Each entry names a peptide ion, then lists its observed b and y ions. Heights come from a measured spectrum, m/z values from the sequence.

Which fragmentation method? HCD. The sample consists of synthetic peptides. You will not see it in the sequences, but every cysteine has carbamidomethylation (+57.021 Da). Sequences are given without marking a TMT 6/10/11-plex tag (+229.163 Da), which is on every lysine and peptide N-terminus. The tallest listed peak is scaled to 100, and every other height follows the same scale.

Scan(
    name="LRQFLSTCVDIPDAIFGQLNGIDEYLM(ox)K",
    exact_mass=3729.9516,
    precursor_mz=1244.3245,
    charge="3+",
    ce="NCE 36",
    masses=[343.254, 376.276, 499.355, 523.311, 618.342, 636.395, 667.876, 725.390, 781.932, 799.459, 830.458, 887.566, 887.972, 923.490, 928.501, 974.598, 980.032, 1043.528, 1053.566, 1082.077, 1146.106, 1156.612, 1213.634, 1235.677, 1327.677, 1328.664, 1334.745, 1440.761, 1449.772, 1562.856, 1625.841, 1774.936],
    heights=[2, 16, 2, 7, 7, 7, 4, 100, 31, 4, 2, 3, 27, 18, 6, 2, 9, 11, 4, 3, 4, 2, 8, 4, 8, 5, 3, 2, 32, 13, 2, 2],
    ann=["b1", "y1", "b2", "y2", "b8++", "y3", "b9++", "b10++", "b11++", "y4", "b12++", "b5", "b13++", "b14++", "y5", "b6", "b15++", "y6", "b16++", "b17++", "b18++", "y7", "y8", "b8", "y9", "y21++", "b9", "y10", "b10", "b11", "y12", "b13"]
)

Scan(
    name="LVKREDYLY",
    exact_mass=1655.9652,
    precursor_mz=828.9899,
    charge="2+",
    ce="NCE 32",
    masses=[295.165, 343.254, 442.323, 478.344, 542.866, 600.379, 608.332, 681.911, 738.453, 858.399, 1199.751, 1215.657, 1314.725],
    heights=[1, 6, 3, 4, 7, 100, 1, 22, 20, 2, 2, 4, 5],
    ann=["y2", "b1", "b2", "b4++", "b5++", "b6++", "y7++", "b7++", "b8++", "y6", "b6", "y7", "y8"]
)

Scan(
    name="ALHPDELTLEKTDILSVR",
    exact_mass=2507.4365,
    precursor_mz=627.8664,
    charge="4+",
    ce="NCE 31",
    masses=[175.119, 276.179, 382.219, 414.291, 446.740, 503.282, 551.350, 580.864, 587.388, 641.359, 645.385, 653.372, 701.927, 752.451, 808.993, 873.514, 931.028, 979.554],
    heights=[11, 11, 33, 22, 33, 22, 100, 11, 11, 22, 33, 78, 33, 78, 33, 44, 33, 22],
    ann=["y1", "b3++", "b5++", "b2", "b6++", "b7++", "b3", "y8++", "y5", "b13+++", "y9++", "y15+++", "y10++", "y11++", "y12++", "y13++", "y14++", "y15++"]
)

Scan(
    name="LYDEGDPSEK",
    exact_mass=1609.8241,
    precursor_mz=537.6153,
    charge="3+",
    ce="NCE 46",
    masses=[345.205, 376.276, 505.318, 506.318, 592.350, 621.345, 689.403, 750.387, 807.409, 861.452, 922.436],
    heights=[8, 56, 44, 57, 100, 58, 48, 5, 5, 1, 11],
    ann=["y4++", "y1", "y2", "b2", "y3", "b3", "y4", "b4", "b5", "y6", "b6"]
)

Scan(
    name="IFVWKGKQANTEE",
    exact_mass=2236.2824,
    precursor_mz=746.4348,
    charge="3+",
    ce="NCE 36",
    masses=[148.060, 343.254, 490.323, 566.868, 589.391, 731.917, 774.007, 775.470, 824.957, 874.491, 930.577, 948.025, 1105.569],
    heights=[3, 100, 65, 15, 50, 13, 5, 12, 16, 13, 5, 28, 22],
    ann=["y1", "b1", "b2", "b5++", "b3", "y9++", "b7++", "b4", "y10++", "y11++", "b10++", "y12++", "y8"]
)